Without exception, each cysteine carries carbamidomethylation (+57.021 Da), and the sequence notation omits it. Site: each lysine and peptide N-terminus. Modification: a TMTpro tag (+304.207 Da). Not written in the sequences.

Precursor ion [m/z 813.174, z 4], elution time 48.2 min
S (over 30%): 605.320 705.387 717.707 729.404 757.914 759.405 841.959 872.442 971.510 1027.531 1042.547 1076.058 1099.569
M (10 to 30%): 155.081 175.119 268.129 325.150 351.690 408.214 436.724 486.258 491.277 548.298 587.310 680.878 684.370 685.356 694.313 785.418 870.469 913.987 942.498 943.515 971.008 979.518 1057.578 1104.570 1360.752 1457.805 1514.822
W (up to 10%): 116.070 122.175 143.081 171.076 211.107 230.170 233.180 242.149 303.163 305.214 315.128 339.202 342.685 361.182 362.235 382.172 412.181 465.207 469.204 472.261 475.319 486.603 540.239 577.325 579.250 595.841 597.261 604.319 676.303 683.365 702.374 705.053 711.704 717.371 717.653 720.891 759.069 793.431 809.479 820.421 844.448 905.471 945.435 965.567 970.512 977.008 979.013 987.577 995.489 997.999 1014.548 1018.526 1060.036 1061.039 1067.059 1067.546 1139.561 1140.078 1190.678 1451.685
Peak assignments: y1 +R = 175.119; y3 +GE = 361.182; y8 = 1190.678; y8++ = 595.841; y10 +P(+15.99)G = 1360.752; y10++ = 680.878; y11 +P = 1457.805; y11++ = 729.404; y11+++ = 486.603; y12 +G = 1514.822; y12++ = 757.914; y13++ +A = 793.431; y14++ +P = 841.959; y15++ +G = 870.469; y16++ +S = 913.987; y17++ +G = 942.498; y18++ +G = 971.008; y19++ +P(+15.99) = 1027.531; y19+++ = 685.356; y20++ +P = 1076.058; y20+++ = 717.707; y21++ +G = 1104.570; y22++ +A = 1140.078; b1 +G = 362.235; b2 +E = 491.277; b3 +G = 548.298; b4 +G = 605.320; b5 +P = 702.374; b7 +P(+15.99)G = 872.442; b8 +V = 971.510; b9 +A = 1042.547; b10 +G = 1099.569; y11-NH3++ = 720.891; y16-NH3++ = 905.471; y19-H2O++ = 1018.526; y20-H2O++ = 1067.059; y20-NH3++ = 1067.546; b4-H2O = 587.310; a4 = 577.325; a7 = 844.448; a8 = 943.515; a9 = 1014.548; internal P(+15.99)G-CO = 143.081; internal GP = 155.081; internal P(+15.99)G = 171.076; internal PP(+15.99) = 211.107; internal GPP(+15.99) = 268.129; internal P(+15.99)GGS = 315.128; internal GGPP(+15.99) = 325.150; internal P(+15.99)GP(+15.99)Q = 412.181; internal P(+15.99)GP(+15.99)QG = 469.204; whole tag = 305.214
Proposed sequence: GEGGPP(+15.99)GVAGPP(+15.99)GGSGPAGPP(+15.99)GP(+15.99)QGVKGER
Reliability: likely
Not ruled out: none close
Precursor neutral mass: 3248.667 Da

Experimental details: Sample organism: Homo sapiens. Digestion protease: trypsin. The spectra come from Orbitrap Exploris 480, and fragmentation was by HCD.